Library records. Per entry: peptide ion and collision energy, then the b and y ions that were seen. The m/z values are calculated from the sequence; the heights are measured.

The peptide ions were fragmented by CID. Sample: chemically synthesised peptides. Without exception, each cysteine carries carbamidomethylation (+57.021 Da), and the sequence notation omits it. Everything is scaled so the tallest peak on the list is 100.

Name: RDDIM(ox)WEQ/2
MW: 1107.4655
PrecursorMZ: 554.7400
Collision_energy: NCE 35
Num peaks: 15
272.14 2 b2
276.12 14 y2
324.14 1 b5^2
387.16 2 b3
417.18 5 b6^2
462.20 43 y3
481.71 34 b7^2
500.25 23 b4
609.23 16 y4
647.28 68 b5
722.32 1 y5
833.36 51 b6
837.34 1 y6
952.37 1 y7
962.40 100 b7

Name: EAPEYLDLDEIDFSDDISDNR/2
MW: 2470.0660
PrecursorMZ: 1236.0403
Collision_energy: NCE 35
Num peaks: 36
404.19 1 y3
427.18 1 b4
491.22 14 y4
590.25 2 b5
592.25 1 y10^2
604.30 8 y5
703.33 9 b6
713.31 2 y12^2
719.33 13 y6
818.36 6 b7
827.37 1 y14^2
834.36 13 y7
884.88 1 y15^2
921.39 41 y8
931.44 7 b8
941.42 1 y16^2
1022.95 6 y17^2
1046.47 7 b9
1068.46 35 y9
1136.00 100 y19^2
1171.52 15 y20^2
1175.51 13 b10
1183.49 76 y10
1288.59 18 b11
1296.57 27 y11
1403.62 9 b12
1425.61 20 y12
1540.64 38 y13
1550.69 14 b13
1637.72 4 b14
1653.72 18 y14
1752.75 3 b15
1768.75 29 y15
1867.78 3 b16
1881.83 9 y16
1980.86 8 b17

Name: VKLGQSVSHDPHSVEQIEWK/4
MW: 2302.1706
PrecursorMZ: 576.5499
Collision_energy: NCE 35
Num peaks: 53
171.13 1 b3^2
228.17 3 b2
288.16 1 y4^2
307.19 1 b6^2
333.19 6 y2
341.25 1 b3
351.19 1 b10^3
383.54 1 b11^3
398.28 1 b4
400.24 1 b8^2
416.71 1 y6^2
418.22 1 y10^3
429.23 1 b12^3
456.56 1 y11^3
458.24 2 b13^3
462.23 2 y3
466.25 1 y7^2
468.77 2 b9^2
491.26 3 b14^3
502.24 2 y12^3
526.28 100 b10^2
526.33 100 b5
531.25 1 y13^3
534.27 3 b15^3
564.28 4 y14^3
593.29 1 y15^3
613.37 1 b6
614.65 1 b17^3
626.82 54 y10^2
635.97 1 y16^3
643.34 3 b12^2
654.98 2 y17^3
684.33 1 y11^2
686.85 4 b13^2
703.38 1 y5
712.44 2 b7
719.70 1 b19^3
736.39 1 b14^2
796.38 3 y13^2
799.47 1 b8
832.42 3 y6
845.91 1 y14^2
864.94 3 b16^2
889.43 1 y15^2
921.48 2 b17^2
931.49 1 y7
936.53 1 b9
953.46 1 y16^2
981.97 1 y17^2
986.00 1 b18^2
1018.52 2 y8
1051.55 1 b10
1252.63 1 y10

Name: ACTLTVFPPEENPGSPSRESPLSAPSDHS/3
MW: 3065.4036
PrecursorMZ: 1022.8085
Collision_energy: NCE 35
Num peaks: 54
307.13 1 y6^2
333.12 1 b3
358.14 1 y3
407.19 1 y8^2
445.17 1 y4
446.21 1 b4
499.23 1 y10^2
542.22 1 y5
547.25 1 b5
613.26 1 y6
641.80 1 y12^2
646.32 2 b6
685.32 1 y13^2
700.29 1 y7
733.85 1 y14^2
777.36 3 y15^2
793.39 3 b7
805.87 1 y16^2
813.37 1 y8
854.40 3 y17^2
890.44 5 b8
910.43 1 y9
911.42 2 y18^2
987.50 1 b9
997.46 1 y10
1040.46 1 y20^2
1079.00 1 b20^2
1088.99 5 y21^2
1116.54 1 b10
1126.50 1 y11
1127.53 1 b21^2
1137.52 100 y22^2
1184.07 1 b22^2
1211.05 81 y23^2
1227.58 1 b23^2
1245.58 1 b11
1260.59 16 y24^2
1263.10 1 b24^2
1282.60 1 y12
1311.11 20 y25^2
1311.63 20 b25^2
1359.62 1 b12
1367.65 5 y26^2
1369.63 1 y13
1412.66 1 b27^2
1418.18 5 y27^2
1456.68 1 b13
1466.69 1 y14
1481.19 1 b28^2
1513.70 1 b14
1600.73 1 b15
1610.74 1 y16
1707.79 1 y17
1821.84 1 y18

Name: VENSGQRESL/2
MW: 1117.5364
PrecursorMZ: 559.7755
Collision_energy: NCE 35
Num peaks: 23
219.13 14 y2
229.12 44 b2
343.16 10 b3
345.18 1 y6^2
348.18 3 y3
386.19 1 b7^2
388.70 2 y7^2
430.19 14 b4
445.72 27 y8^2
450.71 11 b8^2
487.21 5 b5
494.23 69 b9^2
504.28 29 y4
510.24 13 y9^2
615.27 9 b6
632.34 13 y5
689.36 46 y6
771.37 14 b7
776.39 38 y7
890.43 100 y8
900.42 31 b8
987.45 6 b9
1019.48 4 y9

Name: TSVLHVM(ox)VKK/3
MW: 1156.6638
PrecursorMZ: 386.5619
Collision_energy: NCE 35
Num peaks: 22
138.11 1 y2^2
147.11 2 y1
189.09 19 b2
275.21 1 y2
288.16 2 b3
310.69 3 y5^2
319.19 2 b6^2
379.22 5 y6^2
392.70 1 b7^2
401.24 1 b4
435.77 31 y7^2
442.24 1 b8^2
485.30 100 y8^2
506.29 4 b9^2
521.31 3 y4
528.82 50 y9^2
538.30 1 b5
620.38 2 y5
757.44 1 y6
784.40 1 b7
870.52 1 y7
883.47 1 b8

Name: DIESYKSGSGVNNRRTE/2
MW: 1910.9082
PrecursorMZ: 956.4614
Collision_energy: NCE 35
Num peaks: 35
358.16 1 b3
405.21 2 y3
445.19 1 b4
473.25 1 y8^2
545.27 1 y10^2
561.31 1 y4
562.27 1 b11^2
588.79 1 y11^2
608.26 1 b5
619.29 1 b12^2
652.84 2 y12^2
675.35 1 y5
676.31 1 b13^2
734.37 5 y13^2
736.35 1 b6
754.36 2 b14^2
777.88 56 y14^2
789.40 1 y6
823.38 3 b7
832.41 9 b15^2
842.41 4 y15^2
880.40 3 b8
882.93 6 b16^2
888.46 1 y7
898.95 100 y16^2
967.44 1 b9
1032.52 1 y9
1089.54 2 y10
1123.53 1 b11
1176.57 2 y11
1237.57 1 b12
1304.67 1 y12
1351.61 1 b13
1507.71 2 b14
1554.76 1 y14

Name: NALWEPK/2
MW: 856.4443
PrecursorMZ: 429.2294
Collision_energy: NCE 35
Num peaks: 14
147.11 1 y1
186.09 28 b2
244.17 9 y2
280.15 1 y4^2
299.17 46 b3
336.69 3 y5^2
372.21 3 y6^2
373.21 10 y3
485.25 6 b4
559.29 100 y4
614.29 5 b5
672.37 96 y5
711.35 1 b6
743.41 3 y6

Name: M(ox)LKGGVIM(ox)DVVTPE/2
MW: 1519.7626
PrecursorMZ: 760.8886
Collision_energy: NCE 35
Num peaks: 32
245.11 35 y2
261.13 1 b2
346.16 22 y3
358.21 1 b7^2
389.22 1 b3
431.73 1 b8^2
445.23 2 y4
446.24 1 b4
489.24 4 b9^2
503.26 1 b5
538.78 7 b10^2
544.30 2 y5
588.31 8 b11^2
602.33 5 b6
638.84 39 b12^2
659.32 2 y6
687.36 3 b13^2
687.37 3 y13^2
715.42 7 b7
806.36 3 y7
862.45 4 b8
919.44 2 y8
977.48 4 b9
1018.51 1 y9
1075.53 1 y10
1076.55 14 b10
1132.56 2 y11
1175.62 46 b11
1260.65 2 y12
1276.66 100 b12
1373.72 1 b13
1373.73 1 y13

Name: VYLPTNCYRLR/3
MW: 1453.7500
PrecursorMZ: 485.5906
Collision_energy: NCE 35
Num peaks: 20
175.12 1 y1
263.14 24 b2
288.20 1 y2
304.19 1 y4^2
376.22 11 b3
384.20 1 y5^2
441.22 2 y6^2
444.30 1 y3
473.28 6 b4
491.75 1 y7^2
540.27 78 y8^2
574.32 1 b5
584.28 1 b9^2
596.82 100 y9^2
607.37 6 y4
678.35 12 y10^2
688.37 1 b6
767.40 1 y5
848.40 1 b7
881.44 1 y6